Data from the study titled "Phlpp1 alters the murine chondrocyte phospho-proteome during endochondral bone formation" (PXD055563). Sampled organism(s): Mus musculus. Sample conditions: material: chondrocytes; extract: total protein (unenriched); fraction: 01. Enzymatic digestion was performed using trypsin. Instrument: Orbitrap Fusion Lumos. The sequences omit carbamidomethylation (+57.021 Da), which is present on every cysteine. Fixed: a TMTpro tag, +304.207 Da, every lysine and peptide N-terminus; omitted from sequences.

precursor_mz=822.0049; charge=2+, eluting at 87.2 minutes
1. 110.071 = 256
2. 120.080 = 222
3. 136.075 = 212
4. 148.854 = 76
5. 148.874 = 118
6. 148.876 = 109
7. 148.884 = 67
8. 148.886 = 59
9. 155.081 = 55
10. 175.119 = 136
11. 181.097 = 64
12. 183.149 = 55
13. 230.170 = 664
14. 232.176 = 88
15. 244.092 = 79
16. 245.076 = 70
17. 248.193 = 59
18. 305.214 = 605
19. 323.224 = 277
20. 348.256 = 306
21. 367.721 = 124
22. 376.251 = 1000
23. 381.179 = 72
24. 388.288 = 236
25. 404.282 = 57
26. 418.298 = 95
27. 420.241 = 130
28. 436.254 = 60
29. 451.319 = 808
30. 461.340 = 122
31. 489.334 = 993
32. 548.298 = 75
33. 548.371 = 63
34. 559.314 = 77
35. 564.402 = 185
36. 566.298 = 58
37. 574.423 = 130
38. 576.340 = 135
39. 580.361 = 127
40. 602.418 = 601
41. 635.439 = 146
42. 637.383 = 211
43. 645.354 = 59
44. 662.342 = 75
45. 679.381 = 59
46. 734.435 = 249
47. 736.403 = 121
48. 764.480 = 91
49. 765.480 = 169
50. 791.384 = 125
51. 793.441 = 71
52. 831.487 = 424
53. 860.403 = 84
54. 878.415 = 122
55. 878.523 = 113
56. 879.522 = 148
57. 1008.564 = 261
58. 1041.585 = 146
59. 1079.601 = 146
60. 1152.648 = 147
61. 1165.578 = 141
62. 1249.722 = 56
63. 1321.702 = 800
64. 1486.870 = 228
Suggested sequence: ALIDSGFAIK
How sure: firm
Precursor error: +0.1 ppm; Bond coverage: 6 of 9; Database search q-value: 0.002; Source protein: Tudor domain-containing protein 1 (Tdrd1, Q99MV1); Residues: 661-670; Order taken from the database: D4-F7
Fragment matches: 376.25 -> b1, 489.33 -> b2, 451.32 -> y1, 305.21 -> cleaved tag, 602.42 -> b3, 348.26 -> a1, 1008.56 -> b7, 120.08 -> immonium F, 564.40 -> y2, 765.48 -> y4-NH3, 635.44 -> y3, 1079.60 -> b8, 1041.59 -> y7, 574.42 -> a3, 461.34 -> a2